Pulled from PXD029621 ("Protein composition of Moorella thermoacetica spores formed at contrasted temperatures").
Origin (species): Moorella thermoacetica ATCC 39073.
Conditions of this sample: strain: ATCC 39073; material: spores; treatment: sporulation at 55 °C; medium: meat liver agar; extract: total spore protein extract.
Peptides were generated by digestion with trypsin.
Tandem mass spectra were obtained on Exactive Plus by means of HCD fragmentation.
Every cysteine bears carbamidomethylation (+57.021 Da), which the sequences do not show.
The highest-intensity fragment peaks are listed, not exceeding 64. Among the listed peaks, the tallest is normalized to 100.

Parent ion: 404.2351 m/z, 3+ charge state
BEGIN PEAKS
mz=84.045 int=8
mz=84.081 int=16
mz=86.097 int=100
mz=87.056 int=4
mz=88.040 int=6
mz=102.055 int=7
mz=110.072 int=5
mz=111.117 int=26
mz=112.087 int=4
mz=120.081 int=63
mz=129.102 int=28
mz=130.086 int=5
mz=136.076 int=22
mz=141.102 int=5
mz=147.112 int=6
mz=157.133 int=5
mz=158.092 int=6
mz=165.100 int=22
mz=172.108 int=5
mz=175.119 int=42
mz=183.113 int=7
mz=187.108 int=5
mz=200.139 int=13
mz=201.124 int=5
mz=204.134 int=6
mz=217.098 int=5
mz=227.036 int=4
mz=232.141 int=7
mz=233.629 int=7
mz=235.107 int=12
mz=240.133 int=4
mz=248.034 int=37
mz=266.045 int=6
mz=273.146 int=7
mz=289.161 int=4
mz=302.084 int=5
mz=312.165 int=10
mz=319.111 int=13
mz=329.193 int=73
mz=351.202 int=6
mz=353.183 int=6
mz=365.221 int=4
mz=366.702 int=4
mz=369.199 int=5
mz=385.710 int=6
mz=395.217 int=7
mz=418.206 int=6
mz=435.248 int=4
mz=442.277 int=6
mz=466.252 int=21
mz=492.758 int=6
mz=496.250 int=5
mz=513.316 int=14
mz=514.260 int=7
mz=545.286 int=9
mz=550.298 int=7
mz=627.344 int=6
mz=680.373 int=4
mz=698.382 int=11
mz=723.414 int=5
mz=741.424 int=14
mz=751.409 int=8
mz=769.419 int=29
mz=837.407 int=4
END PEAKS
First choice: ELRDIAAIPGR [almost certain]
Modified residues: none | Chemical formula: C52H91N17O16 | Precursor error: +0.4 ppm | Bond coverage: 7 of 10 | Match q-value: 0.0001 | Observed mass: 1209.683 Da
What each peak is: 175.12 y1; 232.14 y2; 329.19 y3; 165.10 y3^2; 442.28 y4; 513.32 y5; 514.26 b4; 627.34 b5; 698.38 b6; 769.42 b7; 158.09 y1-NH3; 312.17 y3-NH3; 496.25 b4-H2O; 680.37 b6-H2O; 751.41 b7-H2O; 102.06 a1; 741.42 a7; 84.05 Imm-E-H2O; 86.10 Imm-L/I; 88.04 Imm-D; 112.09 Imm-R-NH3